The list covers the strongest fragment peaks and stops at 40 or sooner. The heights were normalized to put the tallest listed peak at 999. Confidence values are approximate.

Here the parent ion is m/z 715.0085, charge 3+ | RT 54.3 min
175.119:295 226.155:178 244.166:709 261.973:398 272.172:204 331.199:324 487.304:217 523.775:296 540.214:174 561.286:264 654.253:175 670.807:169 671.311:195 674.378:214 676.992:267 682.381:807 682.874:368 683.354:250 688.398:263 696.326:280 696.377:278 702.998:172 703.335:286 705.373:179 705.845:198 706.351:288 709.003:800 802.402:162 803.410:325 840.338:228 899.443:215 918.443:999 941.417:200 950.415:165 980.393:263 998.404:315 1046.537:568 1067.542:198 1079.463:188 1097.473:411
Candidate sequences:
1) GGSGSH(cam)NWGTVKDELTESPK [fair, 75%]
2) (cam)-GGSGSHNWGTVKDELTESPK [speculative, 10%]
Source protein: SERPINE1 mRNA-binding protein 1 (SERBP1, Q8NC51) | Location: 217-236
Fragment annotation (first sequence): 918.443 [y8], 709.003 [p-18^3], 244.166 [y2], 1046.537 [y9], 1097.473 [b11], 803.410 [y7], 331.199 [y3], 998.404 [b10], 523.775 [y9^2], 676.992 [y18^3], 561.286 [y5], 980.393 [b10-18], 840.338 [b8], 899.443 [y15^2], 674.378 [y6], 941.417 [b18-18^2], 671.311 [b13^2 iso1], 1079.463 [b11-18], 226.155 [y2-18], 654.253 [b7], 540.214 [b6], 670.807 [b13^2], 950.415 [b18^2], 802.402 [y14^2]

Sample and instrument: Sample species: Homo sapiens. The sample: material: anti-Flag immunoprecipitate from whole-cell lysate; extract: Flag affinity pull-down, SDS-PAGE gel bands. The digesting enzyme was trypsin. Acquisition details: instrument Q Exactive HF, fragmentation HCD.